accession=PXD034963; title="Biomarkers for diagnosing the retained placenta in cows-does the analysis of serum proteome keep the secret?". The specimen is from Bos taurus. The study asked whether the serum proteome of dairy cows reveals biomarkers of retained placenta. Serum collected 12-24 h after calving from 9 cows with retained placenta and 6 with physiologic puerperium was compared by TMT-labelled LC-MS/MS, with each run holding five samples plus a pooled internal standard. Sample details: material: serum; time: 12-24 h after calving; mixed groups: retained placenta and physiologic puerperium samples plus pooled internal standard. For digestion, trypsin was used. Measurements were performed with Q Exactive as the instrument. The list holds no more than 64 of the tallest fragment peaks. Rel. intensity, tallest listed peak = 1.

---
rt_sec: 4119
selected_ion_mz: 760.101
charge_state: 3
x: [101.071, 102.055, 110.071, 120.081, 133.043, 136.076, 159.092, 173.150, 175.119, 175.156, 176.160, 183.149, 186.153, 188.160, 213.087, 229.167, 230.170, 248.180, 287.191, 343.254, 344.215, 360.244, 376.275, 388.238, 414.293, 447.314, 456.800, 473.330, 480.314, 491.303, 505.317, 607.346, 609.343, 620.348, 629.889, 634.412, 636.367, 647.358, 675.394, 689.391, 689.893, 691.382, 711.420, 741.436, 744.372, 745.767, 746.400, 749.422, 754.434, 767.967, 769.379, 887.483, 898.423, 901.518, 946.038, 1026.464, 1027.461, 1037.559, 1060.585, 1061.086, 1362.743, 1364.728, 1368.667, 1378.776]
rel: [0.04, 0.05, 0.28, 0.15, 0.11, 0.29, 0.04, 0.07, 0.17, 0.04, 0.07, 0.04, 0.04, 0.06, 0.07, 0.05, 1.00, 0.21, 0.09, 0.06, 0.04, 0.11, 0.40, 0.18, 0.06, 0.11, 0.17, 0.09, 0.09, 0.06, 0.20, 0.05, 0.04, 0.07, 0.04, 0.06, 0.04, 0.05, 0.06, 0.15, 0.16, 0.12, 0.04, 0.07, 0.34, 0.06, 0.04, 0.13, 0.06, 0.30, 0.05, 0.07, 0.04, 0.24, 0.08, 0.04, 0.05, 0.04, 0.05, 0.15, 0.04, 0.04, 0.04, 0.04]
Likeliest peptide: [TMT6plex]-GTPSGN[Deamidated]LYK[TMT6plex]PLADEK[TMT6plex] [98%]
Share of listed intensity explained: 55%
Stretches of unproven order: P3-N6, P10-L11
Marked peaks:
  102.055 immonium E
  136.076 immonium Y
  230.170 whole tag
  287.191 b1
  360.244 a2
  376.275 y1
  388.238 b2
  505.317 y2
  620.348 y3
  629.889 y7++
  634.412 internal LYK[TMT6plex]
  689.391 b9++
  689.893 b9++ isotope
  691.382 y4
  711.420 y8++
  744.372 b6
  767.967 y9++
  887.483 b13++
  901.518 y6
  946.038 y13++